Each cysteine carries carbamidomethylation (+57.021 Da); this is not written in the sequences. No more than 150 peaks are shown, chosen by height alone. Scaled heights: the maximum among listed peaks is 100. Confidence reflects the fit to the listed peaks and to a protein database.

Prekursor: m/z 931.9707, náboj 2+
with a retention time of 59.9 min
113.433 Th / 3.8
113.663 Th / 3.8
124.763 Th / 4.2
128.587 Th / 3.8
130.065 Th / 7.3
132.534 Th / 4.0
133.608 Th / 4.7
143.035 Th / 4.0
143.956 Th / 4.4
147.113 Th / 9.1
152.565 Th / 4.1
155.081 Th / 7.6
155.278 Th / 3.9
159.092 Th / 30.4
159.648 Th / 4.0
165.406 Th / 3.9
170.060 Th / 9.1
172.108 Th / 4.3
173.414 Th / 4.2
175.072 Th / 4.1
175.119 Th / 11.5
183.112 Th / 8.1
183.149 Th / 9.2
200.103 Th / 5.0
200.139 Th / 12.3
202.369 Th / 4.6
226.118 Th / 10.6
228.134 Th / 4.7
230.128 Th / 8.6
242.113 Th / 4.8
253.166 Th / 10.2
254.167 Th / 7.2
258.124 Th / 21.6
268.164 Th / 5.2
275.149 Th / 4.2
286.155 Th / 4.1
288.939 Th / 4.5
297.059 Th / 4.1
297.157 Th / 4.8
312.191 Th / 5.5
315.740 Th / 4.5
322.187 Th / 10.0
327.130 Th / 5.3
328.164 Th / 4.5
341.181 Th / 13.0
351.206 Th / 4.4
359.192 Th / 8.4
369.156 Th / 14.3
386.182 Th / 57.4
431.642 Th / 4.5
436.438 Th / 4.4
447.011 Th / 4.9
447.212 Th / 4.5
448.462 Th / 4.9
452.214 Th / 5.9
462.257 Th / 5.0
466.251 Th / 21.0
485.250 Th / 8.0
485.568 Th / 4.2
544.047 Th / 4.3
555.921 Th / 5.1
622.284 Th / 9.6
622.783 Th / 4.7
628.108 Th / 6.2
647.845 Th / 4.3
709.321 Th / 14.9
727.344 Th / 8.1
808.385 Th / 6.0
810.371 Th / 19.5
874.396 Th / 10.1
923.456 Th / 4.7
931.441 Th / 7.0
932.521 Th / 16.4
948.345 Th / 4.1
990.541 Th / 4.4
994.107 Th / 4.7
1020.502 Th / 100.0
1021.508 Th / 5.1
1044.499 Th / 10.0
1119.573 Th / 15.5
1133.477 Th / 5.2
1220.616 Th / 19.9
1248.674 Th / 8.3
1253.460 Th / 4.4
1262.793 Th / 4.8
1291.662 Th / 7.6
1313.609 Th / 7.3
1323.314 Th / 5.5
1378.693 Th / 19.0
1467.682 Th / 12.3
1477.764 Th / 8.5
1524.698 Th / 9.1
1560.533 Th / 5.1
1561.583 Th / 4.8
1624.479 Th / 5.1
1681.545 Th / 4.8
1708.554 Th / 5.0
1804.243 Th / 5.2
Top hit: WAQVSATVPITSCSVEK (confidence 0.99)
Calculated mass: 1861.9244 Da; Share of listed intensity explained: 49%; Cleavages seen: 13 of 16; From protein: Titin (TTN, Q8WZ42); Position in protein: 20362-20378; Organism: Homo sapiens; Observed mass: 1861.927 Da; Order taken from the database: W1-A2, S14-E16
Identified fragments: 147.113 (y1); 462.257 (y4); 622.284 (y5); 709.321 (y6); 810.371 (y7); 923.456 (y8); 1020.502 (y9); 1119.573 (y10); 1220.616 (y11); 1291.662 (y12); 1378.693 (y13); 1477.764 (y14); 258.124 (b2); 386.182 (b3); 485.250 (b4); 369.156 (b3-NH3); 727.344 (b7-NH3); 230.128 (a2); 172.108 (internal AQ-CO); 200.103 (internal AQ); 200.139 (internal QV-CO); 228.134 (internal QV); 312.191 (internal PIT); 359.192 (internal VSAT); 159.092 (immonium W); 1021.508 (y9 M+1)

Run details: Species of origin: Homo sapiens. Sample details: clinical group: histologically normal; time: adult; material: heart; extract: basic reversed-phase peptide fractionation; method: basic reversed-phase fractionation, LTQ Orbitrap Elite; fraction: 21. Fragmentation was done with HCD.